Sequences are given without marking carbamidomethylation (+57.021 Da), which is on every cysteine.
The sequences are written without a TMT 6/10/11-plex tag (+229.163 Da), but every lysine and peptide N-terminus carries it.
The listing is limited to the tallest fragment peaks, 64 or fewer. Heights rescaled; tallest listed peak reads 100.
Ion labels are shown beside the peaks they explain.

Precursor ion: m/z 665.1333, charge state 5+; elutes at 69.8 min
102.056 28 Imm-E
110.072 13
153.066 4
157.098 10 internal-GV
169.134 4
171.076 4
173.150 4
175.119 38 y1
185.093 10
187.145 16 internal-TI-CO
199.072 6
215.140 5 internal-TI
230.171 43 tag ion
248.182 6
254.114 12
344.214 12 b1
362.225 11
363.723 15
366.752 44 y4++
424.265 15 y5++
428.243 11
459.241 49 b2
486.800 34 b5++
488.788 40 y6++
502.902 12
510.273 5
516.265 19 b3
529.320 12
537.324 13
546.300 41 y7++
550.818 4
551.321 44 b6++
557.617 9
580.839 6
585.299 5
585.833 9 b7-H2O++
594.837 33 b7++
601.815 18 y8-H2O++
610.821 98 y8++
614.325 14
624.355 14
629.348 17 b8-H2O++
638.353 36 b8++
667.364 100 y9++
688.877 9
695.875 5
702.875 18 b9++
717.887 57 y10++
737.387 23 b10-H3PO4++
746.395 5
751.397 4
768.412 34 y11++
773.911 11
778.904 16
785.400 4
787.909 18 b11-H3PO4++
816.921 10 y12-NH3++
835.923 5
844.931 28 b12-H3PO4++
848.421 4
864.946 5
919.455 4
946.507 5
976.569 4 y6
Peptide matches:
#1 NDGVKESSES[Phospho]TNTTIEDEDTKVR, probability 0.75
#2 NDGVKESSEST[Phospho]NTTIEDEDTKVR, probability 0.15
#3 NDGVKESS[Phospho]ESTNTTIEDEDTKVR, probability 0.05

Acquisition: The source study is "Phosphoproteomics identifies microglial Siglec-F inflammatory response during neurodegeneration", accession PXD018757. Biological source: Mus musculus. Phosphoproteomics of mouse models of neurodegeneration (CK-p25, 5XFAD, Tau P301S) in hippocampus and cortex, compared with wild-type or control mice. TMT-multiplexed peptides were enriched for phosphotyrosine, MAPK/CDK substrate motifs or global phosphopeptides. Experimental condition: method: TMT labelled, phosphopeptide enrichment, LC-MS/MS. Protease used: trypsin. Fragmentation | HCD.